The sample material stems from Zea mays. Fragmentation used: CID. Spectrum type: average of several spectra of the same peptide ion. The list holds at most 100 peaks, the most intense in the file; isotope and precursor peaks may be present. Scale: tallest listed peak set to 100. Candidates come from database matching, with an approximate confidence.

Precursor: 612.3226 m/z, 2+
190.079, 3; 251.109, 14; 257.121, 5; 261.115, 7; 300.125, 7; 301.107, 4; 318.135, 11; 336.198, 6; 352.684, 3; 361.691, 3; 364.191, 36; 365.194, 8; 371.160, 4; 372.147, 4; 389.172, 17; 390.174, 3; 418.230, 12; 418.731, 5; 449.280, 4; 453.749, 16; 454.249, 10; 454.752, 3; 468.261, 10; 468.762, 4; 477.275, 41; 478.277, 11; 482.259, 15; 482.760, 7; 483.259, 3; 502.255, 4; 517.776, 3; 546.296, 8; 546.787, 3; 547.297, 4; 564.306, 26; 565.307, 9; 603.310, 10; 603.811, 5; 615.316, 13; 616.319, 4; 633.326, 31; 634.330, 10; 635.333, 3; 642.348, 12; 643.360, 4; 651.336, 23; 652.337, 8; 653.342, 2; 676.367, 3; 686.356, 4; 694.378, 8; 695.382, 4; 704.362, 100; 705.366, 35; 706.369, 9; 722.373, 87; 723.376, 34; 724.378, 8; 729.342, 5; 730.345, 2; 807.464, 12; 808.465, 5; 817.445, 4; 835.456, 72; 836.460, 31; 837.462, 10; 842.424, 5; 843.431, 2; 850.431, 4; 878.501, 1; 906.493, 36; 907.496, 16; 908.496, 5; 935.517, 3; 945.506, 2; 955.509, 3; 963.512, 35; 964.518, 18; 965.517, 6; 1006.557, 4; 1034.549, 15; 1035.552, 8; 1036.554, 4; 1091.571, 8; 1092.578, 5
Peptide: [+42.0106]-AHLISSAIAGAGN
Chance of being right: 0.99
Modifications: acetylation on the N-terminus
Elemental formula: C52H86N16O18
Cleavages seen: 11 of 12
Peak annotations: 190.08 (y2) | 251.11 (b2) | 257.12 (AGAG internal) | 261.12 (y3) | 300.13 (y4-18) | 301.11 (y4-17) | 318.14 (y4) | 336.20 (a3) | 352.68 (b7-18^2) | 361.69 (b7^2) | 364.19 (b3) | 365.19 (b3 13C) | 372.15 (y5-17) | 389.17 (y5) | 390.17 (y5 13C) | 418.23 (b8^2) | 418.73 (b8^2 13C) | 449.28 (a4) | 453.75 (b9^2) | 454.25 (b9^2 13C) | 454.75 (b9^2 13C2) | 477.28 (b4) | 478.28 (b4 13C) | 482.26 (b10^2) | 482.76 (b10^2 13C) | 483.26 (b10^2 13C2) | 502.26 (y6) | 517.78 (b11^2) | 546.79 (y12-18^2) | 564.31 (b5) | 565.31 (b5 13C) | 603.31 (parent-18^2) | 603.81 (parent-18^2 13C) | 633.33 (b6-18) | 634.33 (b6-18 13C) | 635.33 (b6-18 13C2) | 651.34 (b6) | 652.34 (b6 13C) | 653.34 (b6 13C2) | 694.38 (a7) | 695.38 (a7 13C) | 704.36 (b7-18) | 705.37 (b7-18 13C) | 706.37 (b7-18 13C2) | 722.37 (b7) | 723.38 (b7 13C) | 724.38 (b7 13C2) | 729.34 (y9-18) | 730.35 (y9-18 13C) | 807.46 (a8) | 808.47 (a8 13C) | 817.45 (b8-18) | 835.46 (b8) | 836.46 (b8 13C) | 837.46 (b8 13C2) | 842.42 (y10-18) | 843.43 (y10-18 13C) | 878.50 (a9) | 906.49 (b9) | 907.50 (b9 13C) | 908.50 (b9 13C2) | 935.52 (a10) | 945.51 (b10-18) | 955.51 (y11-18) | 963.51 (b10) | 964.52 (b10 13C) | 965.52 (b10 13C2) | 1006.56 (a11) | 1034.55 (b11) | 1035.55 (b11 13C) | 1036.55 (b11 13C2) | 1091.57 (b12) | 1092.58 (b12 13C)